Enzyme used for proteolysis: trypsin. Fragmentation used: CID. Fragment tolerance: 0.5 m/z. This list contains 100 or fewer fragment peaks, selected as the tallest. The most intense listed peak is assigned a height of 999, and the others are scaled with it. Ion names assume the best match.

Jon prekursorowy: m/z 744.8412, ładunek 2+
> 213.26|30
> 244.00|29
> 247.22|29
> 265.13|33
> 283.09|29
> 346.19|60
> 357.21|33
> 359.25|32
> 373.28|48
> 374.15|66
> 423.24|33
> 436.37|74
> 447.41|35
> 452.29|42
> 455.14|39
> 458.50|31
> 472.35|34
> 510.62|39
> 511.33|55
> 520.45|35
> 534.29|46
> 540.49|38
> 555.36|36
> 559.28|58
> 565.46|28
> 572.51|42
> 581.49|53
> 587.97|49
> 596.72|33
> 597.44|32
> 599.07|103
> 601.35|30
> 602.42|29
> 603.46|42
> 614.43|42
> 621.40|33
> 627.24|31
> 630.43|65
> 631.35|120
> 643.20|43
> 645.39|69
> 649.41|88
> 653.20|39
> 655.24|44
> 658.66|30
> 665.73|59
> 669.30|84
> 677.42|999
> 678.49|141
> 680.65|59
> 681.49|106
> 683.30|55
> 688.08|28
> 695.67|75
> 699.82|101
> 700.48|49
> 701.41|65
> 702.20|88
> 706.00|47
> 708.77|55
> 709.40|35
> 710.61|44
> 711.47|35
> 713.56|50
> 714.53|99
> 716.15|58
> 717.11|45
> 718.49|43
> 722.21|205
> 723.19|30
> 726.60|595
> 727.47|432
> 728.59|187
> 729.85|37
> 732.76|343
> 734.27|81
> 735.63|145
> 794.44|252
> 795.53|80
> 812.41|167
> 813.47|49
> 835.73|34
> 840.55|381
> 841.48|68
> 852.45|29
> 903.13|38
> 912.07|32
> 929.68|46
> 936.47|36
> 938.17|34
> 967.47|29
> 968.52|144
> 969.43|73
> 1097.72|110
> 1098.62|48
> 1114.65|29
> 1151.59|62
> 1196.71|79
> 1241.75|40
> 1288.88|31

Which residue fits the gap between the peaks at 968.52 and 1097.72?
Difference 129.20, in line with glutamate (E) (residue mass 129.04).

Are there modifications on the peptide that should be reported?
No, none.

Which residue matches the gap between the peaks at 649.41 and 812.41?
A difference of 163.00 is observed; it matches tyrosine (Y), residue mass 163.06.

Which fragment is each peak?
452.29 is y3; 599.07 is y9^2; 621.40 is a5; 631.35 is b5-H2O; 649.41 is b5; 677.42 is y5; 678.49 is y5 isotope; 794.44 is b6-H2O; 795.53 is b6-H2O isotope; 812.41 is b6; 813.47 is b6 isotope; 840.55 is y6; 841.48 is y6 isotope; 968.52 is y7; 969.43 is y7 isotope; 1097.72 is y8; 1098.62 is y8 isotope; 1151.59 is b9; 1196.71 is y9

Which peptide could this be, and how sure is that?
EYVEQYPQNYR
Estimated confidence: 99%
Could also be: none

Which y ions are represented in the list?
y3, y5, y6, y7, y8 and y9.

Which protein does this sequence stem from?
Uncharacterized protein (SAMN02745229_04124, A0A1M6GQI3, Butyrivibrio fibrisolvens), residues 1109 to 1119.

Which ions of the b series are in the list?
b5, b6 and b9.

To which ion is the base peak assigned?
m/z 677.42 is y5: the last 5 residues (PQNYR), charge 1+.